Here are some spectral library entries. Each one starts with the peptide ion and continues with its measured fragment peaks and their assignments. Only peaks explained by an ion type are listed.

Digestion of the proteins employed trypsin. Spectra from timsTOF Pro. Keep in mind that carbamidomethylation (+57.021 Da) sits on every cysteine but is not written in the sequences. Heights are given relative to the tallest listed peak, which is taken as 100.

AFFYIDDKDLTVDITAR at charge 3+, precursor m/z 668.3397
359.153	11	int(DDK)
366.185	19	b3
442.286	10	y4-18
460.280	6	y4
529.247	21	b4
575.314	100	y5
623.830	20	y11^2+
672.343	17	y12-18^2+
674.381	41	y6
681.353	17	y12^2+
775.430	68	y7
810.416	7	y14-18^2+
888.514	48	y8
1003.538	48	y9
1131.643	36	y10
1246.664	8	y11
1361.679	6	y12
1474.771	17	y13
1637.841	75	y14
1784.900	42	y15
Certainty: secure, 99%

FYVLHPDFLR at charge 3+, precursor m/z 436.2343
235.117	2	int(HP)
251.148	4	int(LH)
283.144	7	a2
288.198	3	y2
311.138	2	b2
350.145	2	int(HPD)
360.153	21	int(PDF)
376.183	2	int(DFL)
383.704	4	y6-18^2+
392.705	2	y6^2+
418.242	6	y3-17
533.271	3	y4-17
550.297	18	y4
630.324	11	y5-17
647.349	100	y5
767.380	10	y6-17
784.404	15	y6
897.492	8	y7
996.563	2	y8
Certainty: secure, 99%

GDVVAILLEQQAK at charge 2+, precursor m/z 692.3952
272.120	17	b3
284.195	2	int(VAI)
346.206	8	y3
371.190	21	b4
385.207	4	int(DVVA)
411.293	2	int(AILL)
414.235	9	a5
424.216	3	b5-18
442.227	28	b5
457.204	3	int(EQQA)
474.266	16	y4
484.273	3	int(LLEQ)
499.251	7	int(LEQQ)
527.317	8	a6
537.300	3	b6-18
555.312	26	b6
585.295	7	y5-18
603.307	48	y5
668.399	10	b7
698.384	2	y6-18
716.392	81	y6
829.476	100	y7
942.560	61	y8
995.592	2	y9-18
996.570	5	y9-17
1013.596	83	y9
1112.665	8	y10
Certainty: secure, 99%

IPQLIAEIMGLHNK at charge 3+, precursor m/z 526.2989
339.198	19	b3
398.214	27	y3
427.254	5	int(LIAE)
452.287	31	b4
523.320	88	int(PQLIA)
652.367	25	int(PQLIAE)
699.359	100	y6
765.450	30	b7
941.471	11	y8
994.512	16	y9-18
1012.533	43	y9
1125.611	18	y10
1238.696	16	y11
Certainty: secure, 99%